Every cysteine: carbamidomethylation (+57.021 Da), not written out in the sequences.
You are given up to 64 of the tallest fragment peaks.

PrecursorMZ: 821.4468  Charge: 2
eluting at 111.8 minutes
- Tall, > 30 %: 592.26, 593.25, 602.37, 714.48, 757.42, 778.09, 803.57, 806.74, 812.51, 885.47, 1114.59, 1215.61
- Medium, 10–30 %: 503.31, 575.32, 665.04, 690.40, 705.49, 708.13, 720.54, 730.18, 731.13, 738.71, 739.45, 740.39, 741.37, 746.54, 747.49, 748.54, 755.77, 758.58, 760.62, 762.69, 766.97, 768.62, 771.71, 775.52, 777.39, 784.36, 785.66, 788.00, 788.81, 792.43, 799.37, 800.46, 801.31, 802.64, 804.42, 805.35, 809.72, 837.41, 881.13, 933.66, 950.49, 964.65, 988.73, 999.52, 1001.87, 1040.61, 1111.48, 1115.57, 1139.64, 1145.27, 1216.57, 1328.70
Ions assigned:
503.31 → y4+
602.37 → y5+
665.04 → y12++
714.48 → y13++
739.45 → b7-H2O+
757.42 → b7+
758.58 → b7+ M+1
812.51 → parent-H2O++
837.41 → b8-NH3+
885.47 → y8+
999.52 → y9+
1040.61 → b10+
1114.59 → y10+
1115.57 → y10+ M+1
1139.64 → b11+
1215.61 → y11+
1216.57 → y11+ M+1
1328.70 → y12+
Match: TLVLTDNPSVVVTHF
Estimated confidence: 0.99
Error: +1.0 ppm; Intensity explained: 35%; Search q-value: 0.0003; From protein: FRAS1-related extracellular matrix protein 2 (FREM2, Q5SZK8); Taxon: Homo sapiens; Neutral mass: 1640.879 Da; Specificity: one end was not made by the enzyme; Order taken from the database: T1-L2, P8-V10, V12-F15

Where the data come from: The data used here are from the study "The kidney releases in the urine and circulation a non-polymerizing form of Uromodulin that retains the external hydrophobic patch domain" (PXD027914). Taxon: Homo sapiens. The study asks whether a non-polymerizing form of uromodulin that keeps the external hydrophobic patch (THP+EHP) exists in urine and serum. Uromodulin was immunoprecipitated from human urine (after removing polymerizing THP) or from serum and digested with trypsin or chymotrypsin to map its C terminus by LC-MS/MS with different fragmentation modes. The sample: method: Orbitrap Fusion Lumos, chymotrypsin digest, CID. Proteins were digested with chymotrypsin. Ions fragmented via CID. Expect fragment mass errors of up to 0.5 m/z.